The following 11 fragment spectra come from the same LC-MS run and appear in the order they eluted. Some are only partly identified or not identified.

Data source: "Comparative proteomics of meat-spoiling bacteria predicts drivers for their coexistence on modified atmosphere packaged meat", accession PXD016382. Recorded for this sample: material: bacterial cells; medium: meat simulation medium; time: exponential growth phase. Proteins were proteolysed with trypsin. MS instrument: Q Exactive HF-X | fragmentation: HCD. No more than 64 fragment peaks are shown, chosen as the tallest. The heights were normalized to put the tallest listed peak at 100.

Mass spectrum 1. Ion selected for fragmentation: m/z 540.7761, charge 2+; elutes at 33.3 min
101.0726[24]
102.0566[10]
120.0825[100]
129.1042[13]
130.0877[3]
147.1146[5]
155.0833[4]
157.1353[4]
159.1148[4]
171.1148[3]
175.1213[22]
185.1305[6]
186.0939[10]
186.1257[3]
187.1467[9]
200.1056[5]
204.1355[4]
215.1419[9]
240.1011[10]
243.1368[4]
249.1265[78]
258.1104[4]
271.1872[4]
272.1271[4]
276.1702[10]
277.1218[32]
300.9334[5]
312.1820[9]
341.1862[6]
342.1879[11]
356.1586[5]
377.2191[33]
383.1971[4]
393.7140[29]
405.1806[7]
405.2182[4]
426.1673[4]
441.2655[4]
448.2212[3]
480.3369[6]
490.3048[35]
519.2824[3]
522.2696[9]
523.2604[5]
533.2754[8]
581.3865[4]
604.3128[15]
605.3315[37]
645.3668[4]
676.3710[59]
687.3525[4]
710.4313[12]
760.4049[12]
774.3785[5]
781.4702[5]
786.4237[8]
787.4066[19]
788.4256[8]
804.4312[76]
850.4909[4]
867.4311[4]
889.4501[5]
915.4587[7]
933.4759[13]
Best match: FEQADITTR
Confidence in the match: firm
Molecular formula: C46H73N13O17
Precursor mass error: +11.9 ppm
Matched intensity: 73%
Cleavages seen: 8 of 8
Peak annotations: {"175.1213": "y(1)", "276.1702": "y(2)", "377.2191": "y(3)", "490.3048": "y(4)", "605.3315": "y(5)", "676.3710": "y(6)", "804.4312": "y(7)", "933.4759": "y(8)", "277.1218": "b(2)", "405.1806": "b(3)", "786.4237": "y(7)-H2O", "787.4066": "y(7)-NH3", "393.7140": "y(7)-H2O 2+", "915.4587": "y(8)-H2O", "249.1265": "a(2)", "187.1467": "internal-IT-CO", "200.1056": "internal-QA", "215.1419": "internal-IT", "240.1011": "internal-EQ-H2O", "258.1104": "internal-EQ", "101.0726": "imm. Q", "102.0566": "imm. E", "120.0825": "imm. F"}

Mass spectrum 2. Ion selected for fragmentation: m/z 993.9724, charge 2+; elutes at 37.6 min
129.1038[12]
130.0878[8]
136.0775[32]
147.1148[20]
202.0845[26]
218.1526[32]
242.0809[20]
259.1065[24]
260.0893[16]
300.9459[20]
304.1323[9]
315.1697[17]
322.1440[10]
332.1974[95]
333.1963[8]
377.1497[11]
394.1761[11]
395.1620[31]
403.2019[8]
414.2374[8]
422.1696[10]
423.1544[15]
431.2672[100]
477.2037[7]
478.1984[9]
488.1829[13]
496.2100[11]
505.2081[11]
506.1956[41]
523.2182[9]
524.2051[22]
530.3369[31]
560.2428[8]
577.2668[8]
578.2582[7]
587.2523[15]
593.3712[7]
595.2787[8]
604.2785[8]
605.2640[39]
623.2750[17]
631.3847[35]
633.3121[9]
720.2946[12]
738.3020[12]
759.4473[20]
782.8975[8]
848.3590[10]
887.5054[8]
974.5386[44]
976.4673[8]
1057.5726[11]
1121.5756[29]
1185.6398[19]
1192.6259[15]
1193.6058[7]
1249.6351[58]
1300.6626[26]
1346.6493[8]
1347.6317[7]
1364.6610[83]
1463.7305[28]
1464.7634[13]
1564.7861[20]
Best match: N(+0.98)SGYTVDGAM(+15.99)SQQTVVNAK
Confidence in the match: good
Molecular formula: C81H131N23O33S
Precursor mass error: +15.2 ppm
Matched intensity: 79%
Cleavages seen: 15 of 18
Peak annotations: {"147.1148": "y(1)", "218.1526": "y(2)", "332.1974": "y(3)", "431.2672": "y(4)", "530.3369": "y(5)", "631.3847": "y(6)", "759.4473": "y(7)", "887.5054": "y(8)", "974.5386": "y(9)", "1121.5756": "y(10)", "1249.6351": "y(12)", "1364.6610": "y(13)", "1463.7305": "y(14)", "1564.7861": "y(15)", "782.8975": "y(15) 2+", "260.0893": "b(3)", "423.1544": "b(4)", "524.2051": "b(5)", "623.2750": "b(6)", "738.3020": "b(7)", "129.1038": "y(1)-H2O", "130.0878": "y(1)-NH3", "315.1697": "y(3)-NH3", "414.2374": "y(4)-NH3", "1057.5726": "y(10)-CH4SO", "1185.6398": "y(12)-CH4SO", "1300.6626": "y(13)-CH4SO", "1346.6493": "y(13)-H2O", "1347.6317": "y(13)-NH3", "242.0809": "b(3)-H2O", "506.1956": "b(5)-H2O", "605.2640": "b(6)-H2O", "720.2946": "b(7)-H2O", "848.3590": "b(9)-H2O", "395.1620": "a(4)", "496.2100": "a(5)", "595.2787": "a(6)", "304.1323": "internal-GYT-H2O", "322.1440": "internal-GYT", "136.0775": "imm. Y"}

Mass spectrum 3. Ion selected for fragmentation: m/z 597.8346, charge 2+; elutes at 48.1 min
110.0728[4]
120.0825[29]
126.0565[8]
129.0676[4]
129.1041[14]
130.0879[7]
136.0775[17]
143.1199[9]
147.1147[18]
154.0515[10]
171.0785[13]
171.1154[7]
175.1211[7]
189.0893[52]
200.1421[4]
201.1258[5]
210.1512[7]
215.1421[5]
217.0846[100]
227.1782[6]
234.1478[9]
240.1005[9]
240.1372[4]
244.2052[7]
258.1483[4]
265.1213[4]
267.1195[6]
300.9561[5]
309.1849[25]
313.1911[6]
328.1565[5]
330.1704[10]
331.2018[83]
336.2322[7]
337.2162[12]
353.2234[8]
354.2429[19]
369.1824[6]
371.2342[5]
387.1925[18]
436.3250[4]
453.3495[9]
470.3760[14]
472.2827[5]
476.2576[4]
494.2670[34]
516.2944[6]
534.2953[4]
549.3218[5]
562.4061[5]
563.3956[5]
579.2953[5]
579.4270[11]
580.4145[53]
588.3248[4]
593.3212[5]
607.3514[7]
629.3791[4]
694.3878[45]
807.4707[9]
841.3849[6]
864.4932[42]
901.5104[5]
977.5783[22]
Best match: SELGISIYPSK via the M+1 peak
Confidence in the match: firm
Molecular formula: C54H88N12O18
Matched intensity: 61%
Cleavages seen: 9 of 10
Peak annotations: {"147.1147": "y(1)", "234.1478": "y(2)", "331.2018": "y(3)", "494.2670": "y(4)", "607.3514": "y(5)", "694.3878": "y(6)", "807.4707": "y(7)", "864.4932": "y(8)", "977.5783": "y(9)", "217.0846": "b(2)", "330.1704": "b(3)", "387.1925": "b(4)", "129.1041": "y(1)-H2O", "130.0879": "y(1)-NH3", "313.1911": "y(3)-H2O", "476.2576": "y(4)-H2O", "369.1824": "b(4)-H2O", "189.0893": "a(2)", "588.3248": "parent-H2O 2+", "143.1199": "internal-LG-CO", "171.1154": "internal-LG", "201.1258": "internal-IS", "240.1372": "internal-GIS-H2O", "258.1483": "internal-GIS", "371.2342": "internal-LGIS", "136.0775": "imm. Y"}

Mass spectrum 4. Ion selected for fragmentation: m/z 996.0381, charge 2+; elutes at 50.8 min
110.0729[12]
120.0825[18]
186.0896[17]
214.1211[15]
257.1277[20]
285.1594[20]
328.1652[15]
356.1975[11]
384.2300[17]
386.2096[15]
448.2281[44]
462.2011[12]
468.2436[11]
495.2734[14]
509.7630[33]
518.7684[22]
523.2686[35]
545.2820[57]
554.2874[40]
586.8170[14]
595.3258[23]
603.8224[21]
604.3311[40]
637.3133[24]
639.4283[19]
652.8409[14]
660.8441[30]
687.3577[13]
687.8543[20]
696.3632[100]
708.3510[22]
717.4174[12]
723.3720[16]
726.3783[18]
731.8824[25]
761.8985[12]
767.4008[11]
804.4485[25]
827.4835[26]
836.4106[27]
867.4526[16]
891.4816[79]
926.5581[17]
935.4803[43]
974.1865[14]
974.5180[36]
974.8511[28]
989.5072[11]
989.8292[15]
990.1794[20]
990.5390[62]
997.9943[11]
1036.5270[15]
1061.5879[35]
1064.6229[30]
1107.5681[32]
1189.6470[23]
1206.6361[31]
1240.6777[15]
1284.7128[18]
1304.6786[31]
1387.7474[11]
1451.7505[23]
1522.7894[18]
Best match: AVMGFSIGYPAQEPGIKPK via the M+1 peak
Confidence in the match: tentative
Peak annotations: {"639.4283": "y(6)", "1064.6229": "y(10)", "1284.7128": "y(12)", "120.0825": "imm. F"}

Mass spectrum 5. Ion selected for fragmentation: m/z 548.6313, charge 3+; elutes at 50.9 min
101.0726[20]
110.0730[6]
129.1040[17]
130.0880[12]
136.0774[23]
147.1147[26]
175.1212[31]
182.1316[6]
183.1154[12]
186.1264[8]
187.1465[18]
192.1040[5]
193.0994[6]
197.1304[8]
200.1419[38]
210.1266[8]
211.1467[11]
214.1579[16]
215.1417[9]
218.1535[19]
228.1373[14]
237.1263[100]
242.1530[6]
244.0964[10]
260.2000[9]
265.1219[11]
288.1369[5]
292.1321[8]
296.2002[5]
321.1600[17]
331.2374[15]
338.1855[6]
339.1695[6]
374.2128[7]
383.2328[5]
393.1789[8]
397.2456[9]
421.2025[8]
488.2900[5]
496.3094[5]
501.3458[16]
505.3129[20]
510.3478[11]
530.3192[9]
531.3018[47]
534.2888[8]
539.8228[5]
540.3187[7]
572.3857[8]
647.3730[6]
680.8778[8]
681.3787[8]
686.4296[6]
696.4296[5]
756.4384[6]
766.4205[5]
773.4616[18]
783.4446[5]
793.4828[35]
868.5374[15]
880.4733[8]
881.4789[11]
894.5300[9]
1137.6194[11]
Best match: TYQINETPWHILK via the M+1 peak
Confidence in the match: firm
Molecular formula: C77H115N19O21
Matched intensity: 43%
Cleavages seen: 10 of 12
Peak annotations: {"147.1147": "y(1)", "260.2000": "y(2)", "187.1465": "y(3) 2+", "510.3478": "y(4)", "696.4296": "y(5)", "793.4828": "y(6)", "397.2456": "y(6) 2+", "894.5300": "y(7)", "1137.6194": "y(9)", "265.1219": "b(2)", "393.1789": "b(3)", "129.1040": "y(1)-H2O", "130.0880": "y(1)-NH3", "680.8778": "y(11)-H2O 2+", "681.3787": "y(11)-NH3 2+", "237.1263": "a(2)", "421.2025": "internal-PWH", "534.2888": "internal-PWHI", "647.3730": "internal-PWHIL", "101.0726": "imm. Q", "110.0730": "imm. H", "136.0774": "imm. Y"}

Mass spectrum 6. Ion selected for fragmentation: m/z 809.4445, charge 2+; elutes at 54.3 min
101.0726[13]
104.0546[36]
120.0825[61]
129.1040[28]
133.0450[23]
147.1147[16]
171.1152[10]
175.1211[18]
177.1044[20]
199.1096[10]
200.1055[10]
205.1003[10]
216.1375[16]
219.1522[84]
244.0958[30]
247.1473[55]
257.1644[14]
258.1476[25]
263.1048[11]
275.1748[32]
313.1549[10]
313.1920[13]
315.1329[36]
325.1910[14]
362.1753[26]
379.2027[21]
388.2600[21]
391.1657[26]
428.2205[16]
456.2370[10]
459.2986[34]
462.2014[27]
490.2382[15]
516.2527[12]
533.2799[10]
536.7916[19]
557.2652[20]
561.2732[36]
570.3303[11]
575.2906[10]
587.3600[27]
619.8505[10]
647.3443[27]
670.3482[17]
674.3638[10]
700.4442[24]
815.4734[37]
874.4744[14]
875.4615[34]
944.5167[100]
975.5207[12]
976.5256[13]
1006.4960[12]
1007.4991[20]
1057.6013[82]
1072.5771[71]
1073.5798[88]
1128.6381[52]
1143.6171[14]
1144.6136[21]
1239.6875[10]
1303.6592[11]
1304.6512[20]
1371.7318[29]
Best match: VFDQAIEDIQAIQK
Confidence in the match: good
Molecular formula: C72H116N18O24
Precursor mass error: +20.7 ppm
Matched intensity: 61%
Cleavages seen: 12 of 13
Termini: one end was not made by the enzyme
Peak annotations: {"147.1147": "y(1)", "275.1748": "y(2)", "388.2600": "y(3)", "459.2986": "y(4)", "587.3600": "y(5)", "700.4442": "y(6)", "815.4734": "y(7)", "944.5167": "y(8)", "1057.6013": "y(9)", "1128.6381": "y(10)", "1371.7318": "y(12)", "247.1473": "b(2)", "362.1753": "b(3)", "490.2382": "b(4)", "561.2732": "b(5)", "674.3638": "b(6)", "129.1040": "y(1)-H2O", "257.1644": "y(2)-H2O", "258.1476": "y(2)-NH3", "570.3303": "y(5)-NH3", "619.8505": "y(11)-H2O 2+", "219.1522": "a(2)", "533.2799": "a(5)", "200.1055": "internal-QA", "244.0958": "internal-DQ", "263.1048": "internal-FD", "313.1920": "internal-QAI", "315.1329": "internal-DQA", "391.1657": "internal-FDQ", "428.2205": "internal-DQAI", "462.2014": "internal-FDQA", "101.0726": "imm. Q", "120.0825": "imm. F"}

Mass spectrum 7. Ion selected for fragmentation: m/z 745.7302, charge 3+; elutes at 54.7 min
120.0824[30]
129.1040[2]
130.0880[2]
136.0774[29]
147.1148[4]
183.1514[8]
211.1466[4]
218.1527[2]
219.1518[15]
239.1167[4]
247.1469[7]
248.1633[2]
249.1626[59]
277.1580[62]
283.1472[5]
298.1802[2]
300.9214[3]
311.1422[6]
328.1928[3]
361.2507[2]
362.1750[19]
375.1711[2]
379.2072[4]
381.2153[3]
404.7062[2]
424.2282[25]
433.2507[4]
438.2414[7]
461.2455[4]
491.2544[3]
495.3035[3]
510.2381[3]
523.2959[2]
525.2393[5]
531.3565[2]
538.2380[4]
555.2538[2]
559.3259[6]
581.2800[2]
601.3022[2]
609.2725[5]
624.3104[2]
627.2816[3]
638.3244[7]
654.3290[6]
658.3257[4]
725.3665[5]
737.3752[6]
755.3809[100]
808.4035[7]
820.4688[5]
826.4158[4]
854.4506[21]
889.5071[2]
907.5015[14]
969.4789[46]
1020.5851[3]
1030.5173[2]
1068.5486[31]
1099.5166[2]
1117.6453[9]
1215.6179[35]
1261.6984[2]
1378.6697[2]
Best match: THTTNVATFGSPISGTMGLLTK via the M+1 peak
Confidence in the match: firm
Molecular formula: C97H160N26O32S
Matched intensity: 17%
Cleavages seen: 15 of 21
Peak annotations: {"147.1148": "y(1)", "248.1633": "y(2)", "361.2507": "y(3)", "531.3565": "y(5)", "820.4688": "y(8)", "907.5015": "y(9)", "1020.5851": "y(10)", "1117.6453": "y(11)", "559.3259": "y(11) 2+", "1261.6984": "y(13)", "239.1167": "b(2)", "555.2538": "b(5)", "654.3290": "b(6)", "725.3665": "b(7)", "826.4158": "b(8)", "1030.5173": "b(10)", "129.1040": "y(1)-H2O", "130.0880": "y(1)-NH3", "808.4035": "b(8)-H2O", "404.7062": "b(8)-H2O 2+", "120.0824": "imm. F"}

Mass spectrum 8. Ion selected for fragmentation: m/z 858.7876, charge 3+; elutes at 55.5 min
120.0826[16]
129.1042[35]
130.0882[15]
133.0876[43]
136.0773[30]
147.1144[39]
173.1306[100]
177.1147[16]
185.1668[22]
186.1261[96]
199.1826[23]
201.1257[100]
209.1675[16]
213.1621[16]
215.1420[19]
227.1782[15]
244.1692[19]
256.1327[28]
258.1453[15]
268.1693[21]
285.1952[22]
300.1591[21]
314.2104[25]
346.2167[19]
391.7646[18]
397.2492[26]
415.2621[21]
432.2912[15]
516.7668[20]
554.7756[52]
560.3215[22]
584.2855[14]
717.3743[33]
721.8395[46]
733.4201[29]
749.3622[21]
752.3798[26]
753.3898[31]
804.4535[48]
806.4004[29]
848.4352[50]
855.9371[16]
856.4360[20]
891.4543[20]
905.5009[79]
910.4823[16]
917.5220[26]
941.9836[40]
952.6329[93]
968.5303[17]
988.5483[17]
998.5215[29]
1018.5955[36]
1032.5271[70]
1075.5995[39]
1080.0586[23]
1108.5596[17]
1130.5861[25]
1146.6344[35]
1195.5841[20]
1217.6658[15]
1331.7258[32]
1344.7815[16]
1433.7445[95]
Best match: SLLTYLTAVSSNKYPSQQM(+15.99)VAQK via the M+1 peak
Confidence in the match: firm
Molecular formula: C113H185N29O37S
Matched intensity: 40%
Cleavages seen: 13 of 22
Peak annotations: {"147.1144": "y(1)", "346.2167": "y(3)", "848.4352": "y(7)", "1032.5271": "y(9)", "516.7668": "y(9) 2+", "1195.5841": "y(10)", "806.4004": "y(14) 2+", "855.9371": "y(15) 2+", "891.4543": "y(16) 2+", "941.9836": "y(17) 2+", "998.5215": "y(18) 2+", "1080.0586": "y(19) 2+", "1130.5861": "y(20) 2+", "201.1257": "b(2)", "314.2104": "b(3)", "415.2621": "b(4)", "129.1042": "y(1)-H2O", "130.0882": "y(1)-NH3", "258.1453": "y(2)-NH3", "968.5303": "y(9)-CH4SO", "397.2492": "b(4)-H2O", "560.3215": "b(5)-H2O", "173.1306": "a(2)", "136.0773": "imm. Y", "856.4360": "y(15) 2+ isotope"}

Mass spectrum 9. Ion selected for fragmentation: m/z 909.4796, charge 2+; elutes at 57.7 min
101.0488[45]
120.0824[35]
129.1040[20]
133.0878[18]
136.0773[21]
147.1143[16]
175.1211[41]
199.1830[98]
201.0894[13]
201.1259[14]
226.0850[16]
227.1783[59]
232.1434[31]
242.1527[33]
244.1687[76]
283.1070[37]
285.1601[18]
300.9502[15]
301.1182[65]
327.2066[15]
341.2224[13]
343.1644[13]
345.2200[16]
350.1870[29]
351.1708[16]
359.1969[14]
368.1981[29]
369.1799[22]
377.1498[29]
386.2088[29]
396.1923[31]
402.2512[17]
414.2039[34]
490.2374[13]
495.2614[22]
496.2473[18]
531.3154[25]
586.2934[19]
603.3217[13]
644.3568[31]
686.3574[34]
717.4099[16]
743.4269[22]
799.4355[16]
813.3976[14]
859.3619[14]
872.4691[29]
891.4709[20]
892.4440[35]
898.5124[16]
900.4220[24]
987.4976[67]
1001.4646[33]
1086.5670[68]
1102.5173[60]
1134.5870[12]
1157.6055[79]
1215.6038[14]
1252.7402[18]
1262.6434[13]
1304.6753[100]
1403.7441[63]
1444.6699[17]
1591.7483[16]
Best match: ENGIVFAVDEVNQGLGR via the M+1 peak
Confidence in the match: firm
Molecular formula: C78H125N23O27
Matched intensity: 45%
Cleavages seen: 12 of 16
Peak annotations: {"175.1211": "y(1)", "232.1434": "y(2)", "402.2512": "y(4)", "644.3568": "y(6)", "743.4269": "y(7)", "872.4691": "y(8)", "987.4976": "y(9)", "1086.5670": "y(10)", "1157.6055": "y(11)", "1304.6753": "y(12)", "1403.7441": "y(13)", "301.1182": "b(3)", "414.2039": "b(4)", "226.0850": "b(2)-H2O", "283.1070": "b(3)-H2O", "396.1923": "b(4)-H2O", "495.2614": "b(5)-H2O", "496.2473": "b(5)-NH3", "386.2088": "a(4)", "285.1601": "internal-NGI", "343.1644": "internal-EVN", "120.0824": "imm. F"}

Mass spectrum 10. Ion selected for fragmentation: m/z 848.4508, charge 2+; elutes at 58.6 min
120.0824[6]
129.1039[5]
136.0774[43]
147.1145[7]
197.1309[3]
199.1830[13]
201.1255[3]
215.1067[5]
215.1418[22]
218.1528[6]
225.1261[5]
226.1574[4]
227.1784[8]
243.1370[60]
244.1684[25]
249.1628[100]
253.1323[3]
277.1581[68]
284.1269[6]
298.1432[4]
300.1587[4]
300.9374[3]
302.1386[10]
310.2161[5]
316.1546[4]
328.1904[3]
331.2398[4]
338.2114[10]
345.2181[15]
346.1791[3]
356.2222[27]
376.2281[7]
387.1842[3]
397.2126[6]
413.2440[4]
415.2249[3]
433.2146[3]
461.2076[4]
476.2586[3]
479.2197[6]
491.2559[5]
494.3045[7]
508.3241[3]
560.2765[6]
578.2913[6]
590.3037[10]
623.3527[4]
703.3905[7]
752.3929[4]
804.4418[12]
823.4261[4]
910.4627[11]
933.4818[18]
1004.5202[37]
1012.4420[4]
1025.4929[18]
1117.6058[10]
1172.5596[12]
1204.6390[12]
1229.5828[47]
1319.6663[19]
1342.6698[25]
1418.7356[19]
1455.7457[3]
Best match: YIVDSLAETLNMTPK via the M+1 peak
Confidence in the match: firm
Molecular formula: C75H123N17O25S
Matched intensity: 61%
Cleavages seen: 13 of 14
Peak annotations: {"147.1145": "y(1)", "244.1684": "y(2)", "345.2181": "y(3)", "476.2586": "y(4)", "590.3037": "y(5)", "703.3905": "y(6)", "804.4418": "y(7)", "933.4818": "y(8)", "1004.5202": "y(9)", "1117.6058": "y(10)", "1204.6390": "y(11)", "1319.6663": "y(12)", "1418.7356": "y(13)", "277.1581": "b(2)", "376.2281": "b(3)", "491.2559": "b(4)", "578.2913": "b(5)", "129.1039": "y(1)-H2O", "226.1574": "y(2)-H2O", "328.1904": "y(3)-NH3", "560.2765": "b(5)-H2O", "249.1628": "a(2)", "197.1309": "internal-TL-H2O", "201.1255": "internal-SL", "215.1067": "internal-VD", "215.1418": "internal-TL", "284.1269": "internal-VDS-H2O", "298.1432": "internal-DSL-H2O", "302.1386": "internal-VDS", "316.1546": "internal-DSL", "415.2249": "internal-IVDS", "136.0774": "imm. Y"}

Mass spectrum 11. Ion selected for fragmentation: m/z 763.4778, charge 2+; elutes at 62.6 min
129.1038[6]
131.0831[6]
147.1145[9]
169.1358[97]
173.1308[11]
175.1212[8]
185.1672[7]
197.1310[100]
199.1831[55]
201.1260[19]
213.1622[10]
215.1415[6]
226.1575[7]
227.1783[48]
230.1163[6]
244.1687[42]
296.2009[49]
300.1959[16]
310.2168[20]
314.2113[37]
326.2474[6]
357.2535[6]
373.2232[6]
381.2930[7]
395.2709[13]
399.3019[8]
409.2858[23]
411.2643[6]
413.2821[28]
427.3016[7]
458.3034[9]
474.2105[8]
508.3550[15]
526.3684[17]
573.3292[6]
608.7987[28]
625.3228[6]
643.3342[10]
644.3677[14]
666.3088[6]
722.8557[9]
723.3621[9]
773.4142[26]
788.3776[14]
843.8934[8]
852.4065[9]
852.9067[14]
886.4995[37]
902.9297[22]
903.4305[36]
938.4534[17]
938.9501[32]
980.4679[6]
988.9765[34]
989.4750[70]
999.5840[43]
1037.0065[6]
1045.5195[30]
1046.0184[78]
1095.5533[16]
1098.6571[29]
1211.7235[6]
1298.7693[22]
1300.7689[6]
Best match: ILSIVILEADTLPK via the M+1 peak
Confidence in the match: firm
Molecular formula: C71H125N15O21
Matched intensity: 41%
Cleavages seen: 12 of 13
Peak annotations: {"147.1145": "y(1)", "244.1687": "y(2)", "357.2535": "y(3)", "458.3034": "y(4)", "573.3292": "y(5)", "644.3677": "y(6)", "773.4142": "y(7)", "886.4995": "y(8)", "999.5840": "y(9)", "1098.6571": "y(10)", "1298.7693": "y(12)", "227.1783": "b(2)", "314.2113": "b(3)", "427.3016": "b(4)", "526.3684": "b(5)", "129.1038": "y(1)-H2O", "226.1575": "y(2)-H2O", "296.2009": "b(3)-H2O", "409.2858": "b(4)-H2O", "508.3550": "b(5)-H2O", "199.1831": "a(2)", "399.3019": "a(4)", "300.1959": "internal-SIV", "326.2474": "internal-IVI", "413.2821": "internal-LSIV"}